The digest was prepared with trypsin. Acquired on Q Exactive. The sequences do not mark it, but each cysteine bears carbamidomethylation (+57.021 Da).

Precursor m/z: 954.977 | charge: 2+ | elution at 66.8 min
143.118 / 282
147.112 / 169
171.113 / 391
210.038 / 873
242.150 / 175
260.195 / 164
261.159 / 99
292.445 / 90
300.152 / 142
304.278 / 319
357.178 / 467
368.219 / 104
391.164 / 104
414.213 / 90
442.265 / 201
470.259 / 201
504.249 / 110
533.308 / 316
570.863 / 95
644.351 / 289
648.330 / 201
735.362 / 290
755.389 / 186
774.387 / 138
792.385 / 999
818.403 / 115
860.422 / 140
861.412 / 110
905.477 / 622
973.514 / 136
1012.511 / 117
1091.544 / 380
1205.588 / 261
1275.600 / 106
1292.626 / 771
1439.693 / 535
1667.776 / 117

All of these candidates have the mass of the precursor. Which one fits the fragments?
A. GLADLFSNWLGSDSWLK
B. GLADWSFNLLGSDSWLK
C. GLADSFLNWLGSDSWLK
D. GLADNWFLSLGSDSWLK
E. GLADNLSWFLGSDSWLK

Answer A: GLADLFSNWLGSDSWLK. b and y ion matches: 17 for A, 11 for B, 14 for C, 11 for D and 11 for E.

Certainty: firm, 99%
Identified fragments:
* 792.385 = y7
* 1292.626 = y11
* 905.477 = y8
* 1439.693 = y12
* 357.178 = b4
* 171.113 = b2
* 1091.544 = y9
* 533.308 = y4
* 735.362 = y6
* 143.118 = a2
* 1205.588 = y10
* 442.265 = a5
* 470.259 = b5
* 648.330 = y5
* 242.150 = b3
* 147.112 = y1
* 260.195 = y2
* 300.152 = int(LAD)
* 774.387 = y7-H2O
* 1667.776 = y14
* 818.403 = b8
* 861.412 = y15-NH3 2+
* 1275.600 = y11-NH3
* 261.159 = int(LF)
* 414.213 = int(NWL)